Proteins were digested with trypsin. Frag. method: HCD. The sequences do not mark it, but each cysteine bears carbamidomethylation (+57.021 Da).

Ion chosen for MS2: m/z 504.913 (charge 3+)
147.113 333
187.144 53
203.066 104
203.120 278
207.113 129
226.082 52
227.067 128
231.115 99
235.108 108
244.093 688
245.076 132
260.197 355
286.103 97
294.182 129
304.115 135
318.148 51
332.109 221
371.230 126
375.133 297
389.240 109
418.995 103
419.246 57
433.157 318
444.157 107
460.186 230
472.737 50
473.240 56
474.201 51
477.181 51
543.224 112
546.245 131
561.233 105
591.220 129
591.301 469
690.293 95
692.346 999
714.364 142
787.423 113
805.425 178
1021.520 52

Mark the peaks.
147.113 = y1, 203.066 = int. SD, 203.120 = int. MV-28, 207.113 = int. SF-28, 226.082 = b2-18, 227.067 = b2-17, 231.115 = int. MV, 235.108 = int. SF, 244.093 = b2, 245.076 = int. DE, 260.197 = y2, 286.103 = int. TSD-18, 304.115 = int. TSD, 318.148 = int. MVS, 332.109 = int. SDE, 371.230 = y3-18, 375.133 = b3, 389.240 = y3, 433.157 = int. TSDE, 474.201 = b4, 543.224 = b5-18, 561.233 = b5, 591.301 = y5, 690.293 = b6-18, 692.346 = y6, 787.423 = y7-18, 805.425 = y7, 1021.520 = y9-18

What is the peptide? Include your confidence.
DQMVSFLTSDEIK - 0.99